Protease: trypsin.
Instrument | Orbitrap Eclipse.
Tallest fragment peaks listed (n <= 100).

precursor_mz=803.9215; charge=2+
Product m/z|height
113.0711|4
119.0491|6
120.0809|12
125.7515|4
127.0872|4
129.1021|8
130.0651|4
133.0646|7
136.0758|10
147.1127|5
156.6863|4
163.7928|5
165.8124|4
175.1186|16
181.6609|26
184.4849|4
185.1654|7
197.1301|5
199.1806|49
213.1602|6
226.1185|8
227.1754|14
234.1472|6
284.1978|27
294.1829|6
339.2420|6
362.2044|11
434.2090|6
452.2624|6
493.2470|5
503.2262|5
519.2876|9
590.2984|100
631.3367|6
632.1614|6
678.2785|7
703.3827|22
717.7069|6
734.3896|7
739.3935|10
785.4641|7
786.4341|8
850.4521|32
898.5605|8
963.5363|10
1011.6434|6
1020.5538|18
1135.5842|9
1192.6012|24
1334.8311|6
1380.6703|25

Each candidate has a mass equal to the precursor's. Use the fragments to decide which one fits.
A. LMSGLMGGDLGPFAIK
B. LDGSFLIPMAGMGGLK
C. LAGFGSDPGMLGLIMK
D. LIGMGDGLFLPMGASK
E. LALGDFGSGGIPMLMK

The answer is LIGMGDGLFLPMGASK, option D. Series b and y, matched ions: 1 for A, 1 for B, 1 for C, 14 for D and 1 for E.

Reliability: near certain
Matched peaks:
147.1127 y1
234.1472 y2
362.2044 y4
493.2470 y5
590.2984 y6
703.3827 y7
850.4521 y8
963.5363 y9
1020.5538 y10
1135.5842 y11
1192.6012 y12
1380.6703 y14
227.1754 b2
284.1978 b3
129.1021 y1-H2O
199.1806 a2
120.0809 immonium F